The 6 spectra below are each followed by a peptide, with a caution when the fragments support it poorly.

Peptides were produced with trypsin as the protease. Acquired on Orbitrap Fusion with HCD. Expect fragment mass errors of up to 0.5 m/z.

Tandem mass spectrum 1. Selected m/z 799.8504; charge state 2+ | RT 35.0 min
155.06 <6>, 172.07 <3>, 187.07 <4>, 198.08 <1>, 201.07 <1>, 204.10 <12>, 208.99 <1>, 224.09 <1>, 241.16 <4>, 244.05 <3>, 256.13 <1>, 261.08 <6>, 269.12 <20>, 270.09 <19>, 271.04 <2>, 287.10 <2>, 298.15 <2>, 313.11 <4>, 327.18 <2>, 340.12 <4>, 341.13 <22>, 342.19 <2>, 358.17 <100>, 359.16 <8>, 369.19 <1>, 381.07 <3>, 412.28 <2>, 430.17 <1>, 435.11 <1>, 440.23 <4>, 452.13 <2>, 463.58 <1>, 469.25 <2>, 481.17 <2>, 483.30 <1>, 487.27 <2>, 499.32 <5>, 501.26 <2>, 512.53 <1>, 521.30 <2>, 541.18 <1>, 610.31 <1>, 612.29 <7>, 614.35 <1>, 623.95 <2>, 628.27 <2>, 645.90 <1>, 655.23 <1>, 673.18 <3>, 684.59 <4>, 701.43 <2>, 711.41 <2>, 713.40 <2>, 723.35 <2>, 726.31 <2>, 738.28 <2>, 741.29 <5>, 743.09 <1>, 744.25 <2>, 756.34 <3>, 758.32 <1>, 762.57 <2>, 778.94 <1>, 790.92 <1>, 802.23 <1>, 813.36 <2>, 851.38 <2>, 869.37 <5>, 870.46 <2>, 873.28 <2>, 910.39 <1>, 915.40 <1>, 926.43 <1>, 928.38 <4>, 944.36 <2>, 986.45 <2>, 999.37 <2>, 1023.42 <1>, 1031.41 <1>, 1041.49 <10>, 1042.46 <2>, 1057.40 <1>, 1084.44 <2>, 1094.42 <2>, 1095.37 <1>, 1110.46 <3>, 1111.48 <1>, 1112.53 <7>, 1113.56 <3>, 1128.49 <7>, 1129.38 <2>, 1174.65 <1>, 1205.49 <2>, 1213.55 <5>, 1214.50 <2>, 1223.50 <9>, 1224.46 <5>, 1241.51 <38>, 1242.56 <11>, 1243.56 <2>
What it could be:
#1 LPSAAGDD[Carbamidomethyl]AADAEPGNA - 60%
#2 LPSAAGDDAAD[Carbamidomethyl]AEPGNA - 10%
Too few site-determining ions to place the modification firmly.
Measured neutral mass: 1597.686 Da
Fragment ions (first sequence): 358.17: y_4; 1241.51: b_13; 341.13: y_4-NH3 or a_4; 204.10: y_2; 1242.56: b_13 M+1; 1041.49: b_11; 1223.50: b_13-H2O; 359.16: y_4 M+1; 612.29: b_7; 1112.53: b_12; 261.08: y_3; 1224.46: b_13-H2O M+1; 340.12: y_4-H2O; 187.07: y_2-NH3; 440.23: b_5; 673.18: y_7; 756.34: a_8; 1113.56: b_12 M+1; 244.05: y_3-NH3; 1042.46: b_11 M+1; 1094.42: b_12-H2O; 487.27: y_5; 1095.37: b_12-H2O M+1

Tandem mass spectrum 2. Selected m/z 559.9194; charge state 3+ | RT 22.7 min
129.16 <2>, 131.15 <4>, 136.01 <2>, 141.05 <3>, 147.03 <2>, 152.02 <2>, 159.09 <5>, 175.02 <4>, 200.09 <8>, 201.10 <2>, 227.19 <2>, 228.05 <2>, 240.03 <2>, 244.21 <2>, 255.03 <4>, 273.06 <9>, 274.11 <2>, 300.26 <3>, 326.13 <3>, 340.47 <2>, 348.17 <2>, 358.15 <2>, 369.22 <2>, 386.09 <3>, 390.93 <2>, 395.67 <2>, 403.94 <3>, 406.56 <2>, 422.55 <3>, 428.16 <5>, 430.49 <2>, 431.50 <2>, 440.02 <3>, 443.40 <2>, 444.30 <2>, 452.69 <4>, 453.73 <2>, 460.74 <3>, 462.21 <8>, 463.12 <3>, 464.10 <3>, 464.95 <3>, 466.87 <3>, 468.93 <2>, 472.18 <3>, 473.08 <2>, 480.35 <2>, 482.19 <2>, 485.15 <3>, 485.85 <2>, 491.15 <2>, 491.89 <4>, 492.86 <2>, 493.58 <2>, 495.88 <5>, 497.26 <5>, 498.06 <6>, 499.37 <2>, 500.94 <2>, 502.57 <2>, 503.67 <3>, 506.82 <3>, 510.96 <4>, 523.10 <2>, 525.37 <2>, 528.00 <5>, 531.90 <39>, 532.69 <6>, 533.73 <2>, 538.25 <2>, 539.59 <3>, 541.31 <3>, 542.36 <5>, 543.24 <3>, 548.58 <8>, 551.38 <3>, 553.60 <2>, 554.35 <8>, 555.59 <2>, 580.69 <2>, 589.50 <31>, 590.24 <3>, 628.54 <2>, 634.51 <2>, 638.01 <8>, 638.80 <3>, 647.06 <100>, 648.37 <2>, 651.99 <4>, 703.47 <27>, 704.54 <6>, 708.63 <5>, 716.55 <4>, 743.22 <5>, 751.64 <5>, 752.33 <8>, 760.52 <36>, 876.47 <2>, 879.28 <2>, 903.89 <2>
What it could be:
#1 GTNIDDGTNRGDGSE[Methyl]R - 65%
#2 GTNIDDGTNRGD[Methyl]GSER - 20%
Too few site-determining ions to place the modification firmly.
Measured neutral mass: 1676.736 Da
Fragment ions (first sequence): 647.06: y_12++; 531.90: y_10++; 760.52: y_14++; 589.50: y_11++; 703.47: y_13++; 273.06: b_3; 752.33: b_15++; 462.21: y_4; 159.09: b_2; 175.02: y_1; 463.12: y_4 M+1; 386.09: b_4

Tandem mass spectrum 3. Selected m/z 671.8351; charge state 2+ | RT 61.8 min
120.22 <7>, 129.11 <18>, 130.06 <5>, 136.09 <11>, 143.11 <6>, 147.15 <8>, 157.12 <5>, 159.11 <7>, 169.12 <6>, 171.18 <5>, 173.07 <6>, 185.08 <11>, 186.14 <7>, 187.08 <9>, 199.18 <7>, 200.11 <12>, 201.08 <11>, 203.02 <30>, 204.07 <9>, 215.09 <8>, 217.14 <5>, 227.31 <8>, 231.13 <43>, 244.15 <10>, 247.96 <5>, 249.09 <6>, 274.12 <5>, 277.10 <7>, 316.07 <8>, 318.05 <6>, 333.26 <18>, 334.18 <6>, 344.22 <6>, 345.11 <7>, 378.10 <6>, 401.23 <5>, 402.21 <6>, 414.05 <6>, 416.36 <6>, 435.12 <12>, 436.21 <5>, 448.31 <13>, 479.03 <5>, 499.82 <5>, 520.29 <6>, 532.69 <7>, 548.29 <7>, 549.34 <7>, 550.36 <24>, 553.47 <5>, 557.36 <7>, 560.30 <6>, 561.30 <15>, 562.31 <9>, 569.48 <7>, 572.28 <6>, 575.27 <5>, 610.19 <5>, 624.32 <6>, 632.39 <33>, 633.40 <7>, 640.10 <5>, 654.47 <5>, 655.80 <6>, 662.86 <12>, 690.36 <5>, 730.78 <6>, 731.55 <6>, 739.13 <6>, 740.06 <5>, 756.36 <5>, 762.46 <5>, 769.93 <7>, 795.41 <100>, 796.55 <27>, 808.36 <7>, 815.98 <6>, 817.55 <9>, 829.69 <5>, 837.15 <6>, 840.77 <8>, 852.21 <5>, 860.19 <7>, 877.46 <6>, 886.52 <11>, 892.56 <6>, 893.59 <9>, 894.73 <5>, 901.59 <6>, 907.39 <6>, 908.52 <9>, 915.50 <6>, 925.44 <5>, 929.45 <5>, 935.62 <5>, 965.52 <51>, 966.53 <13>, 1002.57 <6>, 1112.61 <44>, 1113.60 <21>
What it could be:
#1 SE[Methyl]FGIYALDTGR - 85%
Modified residues: methylation on E2
Formula: C60H91N15O20
Precursor mass error: -0.6 ppm
Matched intensity: 49%
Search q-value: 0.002
Measured neutral mass: 1341.656 Da
Fragment ions: 795.41: y_7; 965.52: y_9; 1112.61: y_10; 231.13: b_2; 632.39: y_6; 203.02: a_2; 796.55: y_7 M+1; 1113.60: y_10 M+1; 333.26: y_3; 561.30: y_5; 448.31: y_4; 966.53: y_9 M+1; 435.12: b_4; 662.86: parent-H2O++; 136.09: imm(Y); 908.52: y_8; 215.09: y_2-NH3; 633.40: y_6 M+1; 548.29: b_5; 520.29: a_5; 378.10: b_3; 877.46: b_8-H2O; 436.21: b_4 M+1; 157.12: y_1-H2O

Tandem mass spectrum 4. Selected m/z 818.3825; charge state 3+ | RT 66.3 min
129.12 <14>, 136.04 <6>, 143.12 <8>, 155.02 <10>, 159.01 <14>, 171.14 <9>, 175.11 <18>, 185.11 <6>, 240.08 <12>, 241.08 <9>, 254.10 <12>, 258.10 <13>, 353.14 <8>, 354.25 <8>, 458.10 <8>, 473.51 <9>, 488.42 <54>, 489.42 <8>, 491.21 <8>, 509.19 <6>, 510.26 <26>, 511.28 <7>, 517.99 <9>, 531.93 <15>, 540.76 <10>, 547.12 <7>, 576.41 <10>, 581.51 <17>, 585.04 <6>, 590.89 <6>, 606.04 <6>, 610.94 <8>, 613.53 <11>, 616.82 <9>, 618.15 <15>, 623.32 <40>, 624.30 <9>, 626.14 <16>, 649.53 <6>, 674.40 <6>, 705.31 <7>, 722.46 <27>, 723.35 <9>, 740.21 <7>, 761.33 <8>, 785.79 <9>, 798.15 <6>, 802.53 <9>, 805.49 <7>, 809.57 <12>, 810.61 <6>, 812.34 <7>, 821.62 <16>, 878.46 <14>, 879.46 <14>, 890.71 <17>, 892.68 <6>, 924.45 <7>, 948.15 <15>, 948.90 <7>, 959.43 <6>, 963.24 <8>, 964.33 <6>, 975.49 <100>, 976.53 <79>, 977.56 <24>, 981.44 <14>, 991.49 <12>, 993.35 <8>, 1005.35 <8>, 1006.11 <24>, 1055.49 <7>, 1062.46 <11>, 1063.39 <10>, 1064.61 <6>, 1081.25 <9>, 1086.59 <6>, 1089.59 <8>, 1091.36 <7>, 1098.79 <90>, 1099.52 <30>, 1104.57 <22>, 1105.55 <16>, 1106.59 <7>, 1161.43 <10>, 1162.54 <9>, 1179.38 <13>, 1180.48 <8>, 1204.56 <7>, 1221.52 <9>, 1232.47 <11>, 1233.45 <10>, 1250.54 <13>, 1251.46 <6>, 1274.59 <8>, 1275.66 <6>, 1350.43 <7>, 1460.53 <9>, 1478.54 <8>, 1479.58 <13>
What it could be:
#1 EQWDDGNNVVAVEPGVVIGYDR, carrying a sodium ion in place of a proton (+21.982 Da) at an undetermined site - 90%
Measured neutral mass: 2452.126 Da
Fragment ions: 975.49: y_9; 1098.79: y_20++; 976.53: y_9 M+1; 488.42: y_9++; 623.32: y_5; 722.46: y_6; 510.26: y_4; 1104.57: y_10; 175.11: y_1; 1105.55: y_10 M+1; 948.15: y_18++; 879.46: y_17++; 878.46: y_8; 159.01: imm(W); 981.44: b_8; 258.10: b_2; 1250.54: b_11; 1179.38: b_10; 240.08: b_2-H2O; 1232.47: b_11-H2O; 1062.46: b_9-H2O; 1161.43: b_10-H2O; 1233.45: b_11-H2O M+1; 723.35: y_6 M+1; 624.30: y_5 M+1; 616.82: b_11-H2O++; 1005.35: y_19++; 1478.54: b_13; 1089.59: y_20-H2O++; 1274.59: y_12; 1180.48: b_10 M+1; 705.31: y_6-NH3; 511.28: y_4 M+1; 1086.59: y_10-H2O; 136.04: imm(Y); 1275.66: y_12 M+1; 1251.46: b_11 M+1

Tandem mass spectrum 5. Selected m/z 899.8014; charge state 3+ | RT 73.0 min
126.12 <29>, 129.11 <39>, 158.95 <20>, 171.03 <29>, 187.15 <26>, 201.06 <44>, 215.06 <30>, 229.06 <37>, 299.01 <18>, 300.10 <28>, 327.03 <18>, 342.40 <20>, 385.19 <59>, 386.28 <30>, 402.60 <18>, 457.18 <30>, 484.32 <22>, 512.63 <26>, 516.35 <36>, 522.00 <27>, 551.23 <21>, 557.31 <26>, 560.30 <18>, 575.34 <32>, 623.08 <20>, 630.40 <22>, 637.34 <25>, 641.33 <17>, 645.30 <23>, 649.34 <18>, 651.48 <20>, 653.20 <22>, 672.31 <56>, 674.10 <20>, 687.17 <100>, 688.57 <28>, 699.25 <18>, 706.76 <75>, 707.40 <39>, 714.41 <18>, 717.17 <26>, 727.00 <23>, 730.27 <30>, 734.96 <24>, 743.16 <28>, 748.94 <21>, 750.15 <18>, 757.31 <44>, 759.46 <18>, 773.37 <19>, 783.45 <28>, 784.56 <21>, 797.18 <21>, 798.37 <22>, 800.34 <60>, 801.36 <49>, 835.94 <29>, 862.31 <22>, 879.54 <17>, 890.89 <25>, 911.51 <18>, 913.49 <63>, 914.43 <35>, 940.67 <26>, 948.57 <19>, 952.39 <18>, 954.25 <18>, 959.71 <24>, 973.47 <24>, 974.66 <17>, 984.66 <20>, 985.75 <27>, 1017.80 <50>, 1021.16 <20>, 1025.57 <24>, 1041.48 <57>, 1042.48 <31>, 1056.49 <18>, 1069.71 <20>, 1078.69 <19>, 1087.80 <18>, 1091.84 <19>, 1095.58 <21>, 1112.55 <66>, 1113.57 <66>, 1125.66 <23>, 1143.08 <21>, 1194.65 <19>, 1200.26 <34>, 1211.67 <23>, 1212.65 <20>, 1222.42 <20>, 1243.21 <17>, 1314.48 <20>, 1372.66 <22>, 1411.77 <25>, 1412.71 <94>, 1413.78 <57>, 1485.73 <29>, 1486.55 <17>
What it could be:
#1 DLAESFGLDKPAGALVAQIQDDGPAAK - 90%
Modified residues: none
Formula: C118H189N31O41
Precursor mass error: +6.2 ppm
Matched intensity: 30%
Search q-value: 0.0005
Measured neutral mass: 2696.382 Da
Fragment ions: 687.17: b_14++; 1113.57: y_11; 800.34: y_24+++; 1017.80: y_21++; 801.36: y_8; 201.06: a_2; 757.31: y_23+++; 129.11: y_1-H2O; 229.06: b_2; 516.35: b_5; 914.43: y_9; 1042.48: y_10; 386.28: y_4; 1485.73: b_15; 300.10: b_3; 557.31: y_11++; 645.30: b_6-H2O; 1372.66: b_14; 1095.58: y_11-H2O; 651.48: b_13++; 1212.65: y_12; 1194.65: y_12-H2O; 1091.84: y_22++; 1486.55: b_15 M+1

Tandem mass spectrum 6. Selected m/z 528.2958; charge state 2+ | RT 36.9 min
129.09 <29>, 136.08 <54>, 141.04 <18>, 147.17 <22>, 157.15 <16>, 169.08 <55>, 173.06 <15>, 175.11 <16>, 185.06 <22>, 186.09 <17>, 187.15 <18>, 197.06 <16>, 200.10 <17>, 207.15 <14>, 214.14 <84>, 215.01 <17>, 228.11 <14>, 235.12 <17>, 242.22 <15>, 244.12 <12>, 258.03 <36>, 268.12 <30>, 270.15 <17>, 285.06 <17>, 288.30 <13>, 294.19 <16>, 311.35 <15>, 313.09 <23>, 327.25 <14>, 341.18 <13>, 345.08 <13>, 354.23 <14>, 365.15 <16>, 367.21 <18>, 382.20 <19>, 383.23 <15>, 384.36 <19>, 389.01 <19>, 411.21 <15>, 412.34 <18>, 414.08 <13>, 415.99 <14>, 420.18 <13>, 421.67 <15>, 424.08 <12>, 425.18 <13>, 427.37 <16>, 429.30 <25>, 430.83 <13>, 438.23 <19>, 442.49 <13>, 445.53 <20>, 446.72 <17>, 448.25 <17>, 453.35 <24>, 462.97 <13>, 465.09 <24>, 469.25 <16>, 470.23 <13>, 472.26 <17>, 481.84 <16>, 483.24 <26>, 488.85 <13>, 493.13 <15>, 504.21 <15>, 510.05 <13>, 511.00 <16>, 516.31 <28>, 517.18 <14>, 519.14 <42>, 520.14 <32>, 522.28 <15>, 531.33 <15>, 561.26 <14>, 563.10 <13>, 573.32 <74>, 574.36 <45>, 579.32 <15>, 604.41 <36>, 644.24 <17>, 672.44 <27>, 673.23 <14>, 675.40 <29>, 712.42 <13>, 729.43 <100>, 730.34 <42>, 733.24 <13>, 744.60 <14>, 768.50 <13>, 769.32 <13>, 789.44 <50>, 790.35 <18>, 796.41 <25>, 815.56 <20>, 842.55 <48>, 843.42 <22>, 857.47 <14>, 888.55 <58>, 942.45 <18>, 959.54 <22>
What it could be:
#1 VNIGVGPSNAK - 98%
Modified residues: none
Formula: C45H78N14O15
Precursor mass error: -0.1 ppm
Matched intensity: 29%
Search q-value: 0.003
Measured neutral mass: 1054.577 Da
Fragment ions: 729.43: y_8; 214.14: b_2; 573.32: y_6; 842.55: y_9; 730.34: y_8 M+1; 519.14: parent-H2O++; 129.09: y_1-H2O; 516.31: y_5; 672.44: y_7; 483.24: b_5; 147.17: y_1; 843.42: y_9 M+1; 384.36: b_4; 367.21: b_4-NH3; 197.06: b_2-NH3; 522.28: b_6-H2O; 327.25: b_3; 712.42: y_8-NH3